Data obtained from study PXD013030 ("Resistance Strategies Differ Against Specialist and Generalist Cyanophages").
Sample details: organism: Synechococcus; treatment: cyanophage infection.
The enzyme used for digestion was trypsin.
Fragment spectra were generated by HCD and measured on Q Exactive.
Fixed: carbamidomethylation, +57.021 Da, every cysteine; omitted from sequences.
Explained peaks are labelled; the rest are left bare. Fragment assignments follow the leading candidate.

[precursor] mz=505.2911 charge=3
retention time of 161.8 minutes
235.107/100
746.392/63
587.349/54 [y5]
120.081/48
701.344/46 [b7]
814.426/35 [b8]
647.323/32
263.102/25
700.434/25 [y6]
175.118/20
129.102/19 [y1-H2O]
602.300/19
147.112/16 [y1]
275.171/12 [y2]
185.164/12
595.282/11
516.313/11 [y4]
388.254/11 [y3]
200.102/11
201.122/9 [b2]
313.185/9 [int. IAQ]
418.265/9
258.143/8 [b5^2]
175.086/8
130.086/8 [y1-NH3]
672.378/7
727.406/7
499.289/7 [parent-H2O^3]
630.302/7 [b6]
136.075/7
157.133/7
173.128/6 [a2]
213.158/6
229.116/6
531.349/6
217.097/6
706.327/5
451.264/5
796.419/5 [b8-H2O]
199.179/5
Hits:
* LSDKADALIAQLQK	99%
Chemical formula: C66H116N18O22; Explained intensity: 41%; Cleavages seen: 10 of 13